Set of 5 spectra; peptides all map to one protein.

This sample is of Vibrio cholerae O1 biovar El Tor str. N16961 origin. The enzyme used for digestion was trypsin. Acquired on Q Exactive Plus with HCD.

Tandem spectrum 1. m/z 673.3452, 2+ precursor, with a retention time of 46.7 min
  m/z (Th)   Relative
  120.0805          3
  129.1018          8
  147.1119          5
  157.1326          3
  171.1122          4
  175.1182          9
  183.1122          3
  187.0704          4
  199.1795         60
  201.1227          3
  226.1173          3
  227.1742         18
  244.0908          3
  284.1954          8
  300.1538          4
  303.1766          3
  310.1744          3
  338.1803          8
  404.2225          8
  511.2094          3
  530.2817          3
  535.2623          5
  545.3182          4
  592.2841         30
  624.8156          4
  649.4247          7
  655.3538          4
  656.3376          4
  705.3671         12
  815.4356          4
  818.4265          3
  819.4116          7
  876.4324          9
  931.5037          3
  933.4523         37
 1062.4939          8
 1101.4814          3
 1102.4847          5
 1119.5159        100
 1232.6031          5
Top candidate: IIGEGGNLGMTQR, almost certain, 99%
Interpreted peaks:
mz,ion
175.1182,y1 +R
303.1766,y2 +Q
404.2225,y3 +T
535.2623,y4 +M
592.2841,y5 +G
705.3671,y6 +L
819.4116,y7 +N
876.4324,y8 +G
933.4523,y9 +G
1062.4939,y10 +E
1119.5159,y11 +G
1232.6031,y12 +I
227.1742,b2 +II
284.1954,b3 +G
1102.4847,y11-NH3
199.1795,a2
171.1122,int IG
187.0704,int GE
244.0908,int GEG
300.1538,int IGE

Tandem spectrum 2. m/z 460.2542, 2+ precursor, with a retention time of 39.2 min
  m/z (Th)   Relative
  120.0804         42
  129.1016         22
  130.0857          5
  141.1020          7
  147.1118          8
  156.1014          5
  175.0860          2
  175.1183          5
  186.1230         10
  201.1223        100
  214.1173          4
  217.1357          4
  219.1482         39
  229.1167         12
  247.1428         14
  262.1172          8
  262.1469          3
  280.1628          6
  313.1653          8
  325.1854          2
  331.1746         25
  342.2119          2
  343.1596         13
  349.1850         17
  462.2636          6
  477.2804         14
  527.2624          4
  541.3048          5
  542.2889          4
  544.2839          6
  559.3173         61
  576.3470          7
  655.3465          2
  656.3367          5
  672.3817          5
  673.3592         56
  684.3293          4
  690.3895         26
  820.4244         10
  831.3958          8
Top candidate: VFNPTVSR, almost certain, 99%
Interpreted peaks:
mz,ion
175.1183,y1 +R
262.1469,y2 +S
462.2636,y4 +TV
559.3173,y5 +P
280.1628,y5 2+
673.3592,y6 +N
820.4244,y7 +F
247.1428,b2 +VF
541.3048,y5-H2O
542.2889,y5-NH3
655.3465,y6-H2O
656.3367,y6-NH3
219.1482,a2
201.1223,int TV
262.1172,int FN
120.0804,immonium F

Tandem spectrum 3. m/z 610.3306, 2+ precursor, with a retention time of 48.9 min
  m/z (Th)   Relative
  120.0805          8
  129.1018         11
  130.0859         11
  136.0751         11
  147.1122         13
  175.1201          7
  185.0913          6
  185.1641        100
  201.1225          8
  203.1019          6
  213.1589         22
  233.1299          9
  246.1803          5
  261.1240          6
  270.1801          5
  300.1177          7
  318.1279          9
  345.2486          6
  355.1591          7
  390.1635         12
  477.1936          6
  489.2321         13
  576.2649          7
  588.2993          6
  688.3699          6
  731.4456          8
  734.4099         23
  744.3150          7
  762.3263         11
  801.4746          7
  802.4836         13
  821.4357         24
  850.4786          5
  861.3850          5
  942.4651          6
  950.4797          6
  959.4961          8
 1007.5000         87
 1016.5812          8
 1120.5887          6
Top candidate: VIGESPYEVVK, almost certain, 99%
Interpreted peaks:
mz,ion
147.1122,y1 +K
246.1803,y2 +V
345.2486,y3 +V
734.4099,y6 +PYE
821.4357,y7 +S
950.4797,y8 +E
1007.5000,y9 +G
1120.5887,y10 +I
213.1589,b2 +VI
270.1801,b3 +G
129.1018,y1-H2O
130.0859,y1-NH3
185.1641,a2
185.0913,int SP
261.1240,int PY
390.1635,int PYE
477.1936,int ESPY
489.2321,int PYEV
588.2993,int PYEVV
136.0751,immonium Y

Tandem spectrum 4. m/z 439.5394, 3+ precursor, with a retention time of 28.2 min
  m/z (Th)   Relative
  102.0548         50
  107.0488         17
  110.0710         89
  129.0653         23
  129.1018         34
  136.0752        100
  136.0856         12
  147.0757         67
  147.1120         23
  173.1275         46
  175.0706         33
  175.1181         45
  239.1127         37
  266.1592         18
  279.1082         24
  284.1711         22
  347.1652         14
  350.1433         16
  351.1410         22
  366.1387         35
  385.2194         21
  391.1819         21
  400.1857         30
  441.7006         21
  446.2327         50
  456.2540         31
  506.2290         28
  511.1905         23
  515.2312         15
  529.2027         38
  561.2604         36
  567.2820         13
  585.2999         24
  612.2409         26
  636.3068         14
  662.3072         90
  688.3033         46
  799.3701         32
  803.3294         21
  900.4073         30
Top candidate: SSIETHTDVGDR, almost certain, 99%
Interpreted peaks:
mz,ion
175.1181,y1 +R
347.1652,y3 +GD
446.2327,y4 +V
561.2604,y5 +D
662.3072,y6 +T
799.3701,y7 +H
400.1857,y7 2+
900.4073,y8 +T
515.2312,y9 2+ +E
175.0706,b2 +SS
391.1819,y7-H2O 2+
441.7006,y8-H2O 2+
506.2290,y9-H2O 2+
147.0757,a2
239.1127,int TH
102.0548,immonium E
110.0710,immonium H

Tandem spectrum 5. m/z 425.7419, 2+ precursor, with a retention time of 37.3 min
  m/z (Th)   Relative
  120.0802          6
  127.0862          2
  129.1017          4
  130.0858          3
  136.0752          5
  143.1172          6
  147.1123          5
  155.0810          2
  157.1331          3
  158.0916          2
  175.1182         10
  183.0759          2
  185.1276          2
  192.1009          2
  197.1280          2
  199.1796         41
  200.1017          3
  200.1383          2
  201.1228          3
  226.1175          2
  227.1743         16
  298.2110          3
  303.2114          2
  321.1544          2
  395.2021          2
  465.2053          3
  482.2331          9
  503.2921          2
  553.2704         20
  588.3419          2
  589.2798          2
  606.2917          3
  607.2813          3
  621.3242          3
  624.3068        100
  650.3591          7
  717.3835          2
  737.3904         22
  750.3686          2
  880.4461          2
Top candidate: ILAASGYR, almost certain, 99%
Interpreted peaks:
mz,ion
175.1182,y1 +R
395.2021,y3 +GY
482.2331,y4 +S
553.2704,y5 +A
624.3068,y6 +A
737.3904,y7 +L
227.1743,b2 +IL
298.2110,b3 +A
158.0916,y1-NH3
321.1544,y2-NH3
465.2053,y4-NH3
606.2917,y6-H2O
607.2813,y6-NH3
199.1796,a2
157.1331,int LA-CO
185.1276,int LA
136.0752,immonium Y

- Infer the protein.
  Uncharacterized protein (VC_1492, Q9KRZ1).